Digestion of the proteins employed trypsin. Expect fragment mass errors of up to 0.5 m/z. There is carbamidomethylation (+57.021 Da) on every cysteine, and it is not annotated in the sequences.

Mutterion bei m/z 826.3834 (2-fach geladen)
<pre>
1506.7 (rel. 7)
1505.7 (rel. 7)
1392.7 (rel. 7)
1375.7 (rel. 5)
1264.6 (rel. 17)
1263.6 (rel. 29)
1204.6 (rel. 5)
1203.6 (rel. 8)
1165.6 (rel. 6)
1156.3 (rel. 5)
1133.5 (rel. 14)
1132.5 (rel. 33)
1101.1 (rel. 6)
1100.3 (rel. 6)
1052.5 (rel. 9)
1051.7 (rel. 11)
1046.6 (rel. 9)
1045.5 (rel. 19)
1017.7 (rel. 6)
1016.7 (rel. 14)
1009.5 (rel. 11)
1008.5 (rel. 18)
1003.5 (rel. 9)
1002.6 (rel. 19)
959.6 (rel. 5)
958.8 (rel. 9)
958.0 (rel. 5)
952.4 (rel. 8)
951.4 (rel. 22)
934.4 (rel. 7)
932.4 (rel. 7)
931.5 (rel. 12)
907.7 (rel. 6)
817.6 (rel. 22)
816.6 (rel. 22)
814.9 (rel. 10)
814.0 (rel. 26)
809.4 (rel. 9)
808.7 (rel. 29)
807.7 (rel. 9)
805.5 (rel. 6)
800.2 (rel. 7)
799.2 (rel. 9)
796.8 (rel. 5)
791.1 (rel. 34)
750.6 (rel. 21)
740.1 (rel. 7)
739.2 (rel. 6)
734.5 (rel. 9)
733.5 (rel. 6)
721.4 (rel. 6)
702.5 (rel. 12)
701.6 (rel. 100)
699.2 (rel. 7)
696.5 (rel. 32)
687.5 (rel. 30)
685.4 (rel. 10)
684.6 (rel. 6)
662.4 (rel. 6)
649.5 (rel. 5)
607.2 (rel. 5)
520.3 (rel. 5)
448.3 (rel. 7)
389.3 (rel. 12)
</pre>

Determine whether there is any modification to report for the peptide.
No reportable modification.

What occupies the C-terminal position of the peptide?
The residue is lysine (K).

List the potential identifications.
FLQMSNDDPSQELK
Certainty: 0.99

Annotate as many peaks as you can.
y3 or b3 (389.3), b4 (520.3), b5 (607.2), y6-NH3 (684.6), y12-H2O²⁺ (687.5), y12²⁺ (696.5), y6 (701.6), y6 isotope (702.5), b6 (721.4), y7 (816.6), y8 (931.5), y8 isotope (932.4), b8-NH3 (934.4), b8 (951.4), b8 isotope (952.4), y9 (1045.5), y9 isotope (1046.6), y10 (1132.5), y10 isotope (1133.5), b11 or y11 (1263.6), b12-NH3 (1375.7), b12 (1392.7), b13 (1505.7), b13 isotope (1506.7)